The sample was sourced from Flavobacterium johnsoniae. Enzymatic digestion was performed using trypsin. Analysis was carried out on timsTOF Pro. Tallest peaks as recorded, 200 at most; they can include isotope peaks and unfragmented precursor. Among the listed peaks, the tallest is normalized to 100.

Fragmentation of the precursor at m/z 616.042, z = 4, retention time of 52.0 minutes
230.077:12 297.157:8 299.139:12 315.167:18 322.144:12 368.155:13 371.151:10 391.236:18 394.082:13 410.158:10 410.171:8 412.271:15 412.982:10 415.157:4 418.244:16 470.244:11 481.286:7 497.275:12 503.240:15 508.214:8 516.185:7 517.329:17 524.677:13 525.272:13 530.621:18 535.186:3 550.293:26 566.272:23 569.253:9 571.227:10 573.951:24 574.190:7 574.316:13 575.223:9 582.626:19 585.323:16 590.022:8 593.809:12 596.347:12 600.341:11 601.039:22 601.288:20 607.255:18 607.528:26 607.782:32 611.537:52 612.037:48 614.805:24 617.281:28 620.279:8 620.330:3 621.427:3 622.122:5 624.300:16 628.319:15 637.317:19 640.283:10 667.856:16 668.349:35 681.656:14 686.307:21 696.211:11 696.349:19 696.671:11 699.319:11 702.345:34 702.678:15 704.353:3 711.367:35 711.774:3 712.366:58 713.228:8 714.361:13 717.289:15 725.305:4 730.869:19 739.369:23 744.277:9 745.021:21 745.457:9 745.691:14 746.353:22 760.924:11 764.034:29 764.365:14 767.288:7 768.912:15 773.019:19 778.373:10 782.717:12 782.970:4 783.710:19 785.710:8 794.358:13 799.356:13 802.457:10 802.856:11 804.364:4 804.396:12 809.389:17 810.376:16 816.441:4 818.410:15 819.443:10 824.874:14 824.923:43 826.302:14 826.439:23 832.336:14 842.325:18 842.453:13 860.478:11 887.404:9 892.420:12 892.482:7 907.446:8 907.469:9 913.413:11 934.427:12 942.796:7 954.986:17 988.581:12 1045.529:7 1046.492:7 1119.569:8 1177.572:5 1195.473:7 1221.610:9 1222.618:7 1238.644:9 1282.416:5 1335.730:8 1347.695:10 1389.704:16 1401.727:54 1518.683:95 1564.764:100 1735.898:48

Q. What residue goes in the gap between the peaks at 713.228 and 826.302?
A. The separation is 113.074, consistent with leucine or isoleucine (L/I) at residue mass 113.084.

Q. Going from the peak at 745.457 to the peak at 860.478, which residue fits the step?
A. The interval measures 115.021 and matches aspartate (D), residue mass 115.027.

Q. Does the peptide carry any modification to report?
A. Yes; carbamidomethylation on C7.

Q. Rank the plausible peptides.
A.
1. DGGEGHC(+57.02)LAYYSYKDVEKLEK - near certain

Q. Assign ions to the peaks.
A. 1564.764 = y12; 1401.727 = y11; 611.537 = precursor-H2O⁴⁺; 954.986 = y15²⁺; 517.329 = y4; 818.410 = y13²⁺; 826.302 = b8; 842.453 = y7-H2O; 230.077 = b3; 782.717 = y20³⁺; 988.581 = y8; 860.478 = y7; 745.457 = y6; 1238.644 = y10; 713.228 = b7; 535.186 = b6-H2O

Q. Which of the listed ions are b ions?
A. b3, b7 and b8.

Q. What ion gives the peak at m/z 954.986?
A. That's y15²⁺ at m/z 954.986, in other words the last 15 residues (CLAYYSYKDVEKLEK), charge 2+.